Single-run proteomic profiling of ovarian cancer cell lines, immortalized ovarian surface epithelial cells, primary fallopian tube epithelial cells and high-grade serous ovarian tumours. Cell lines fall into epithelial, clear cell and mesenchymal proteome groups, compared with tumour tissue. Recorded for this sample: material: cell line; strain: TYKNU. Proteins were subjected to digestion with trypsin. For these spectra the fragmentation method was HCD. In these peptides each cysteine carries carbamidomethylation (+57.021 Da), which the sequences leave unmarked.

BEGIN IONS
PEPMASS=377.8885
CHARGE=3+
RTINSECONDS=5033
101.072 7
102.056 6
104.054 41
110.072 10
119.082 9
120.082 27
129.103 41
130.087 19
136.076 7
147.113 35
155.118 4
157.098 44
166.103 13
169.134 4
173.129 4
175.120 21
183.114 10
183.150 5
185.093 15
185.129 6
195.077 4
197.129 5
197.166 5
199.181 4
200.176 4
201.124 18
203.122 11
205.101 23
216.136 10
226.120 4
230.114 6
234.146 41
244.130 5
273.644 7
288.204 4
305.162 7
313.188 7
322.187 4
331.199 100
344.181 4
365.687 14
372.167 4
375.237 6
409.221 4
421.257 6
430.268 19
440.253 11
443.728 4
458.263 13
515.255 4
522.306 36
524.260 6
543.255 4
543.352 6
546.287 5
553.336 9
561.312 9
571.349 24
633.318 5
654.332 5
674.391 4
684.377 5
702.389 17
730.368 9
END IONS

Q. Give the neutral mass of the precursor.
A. The m/z less the proton mass (1.00728), all multiplied by 3, is 1130.644 Da.

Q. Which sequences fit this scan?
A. KVETLMVPSK
Confidence: secure, 99%

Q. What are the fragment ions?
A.
102.056  imm(E)
104.054  imm(M)
129.103  y1-H2O
130.087  y1-NH3
147.113  y1
157.098  y3-H2O 2+
166.103  y3 2+
169.134  internal VP-CO
185.093  internal PS
197.129  internal VP
200.176  a2
216.136  y2-H2O
234.146  y2
313.188  y3-H2O
331.199  y3
344.181  internal ETL
430.268  y4
440.253  b4-H2O
458.263  b4
543.352  a5
553.336  b5-H2O
561.312  y5
571.349  b5
674.391  y6
684.377  b6-H2O
702.389  b6

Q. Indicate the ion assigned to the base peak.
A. m/z 331.199, ion y3, the last 3 residues (PSK), charge 1+.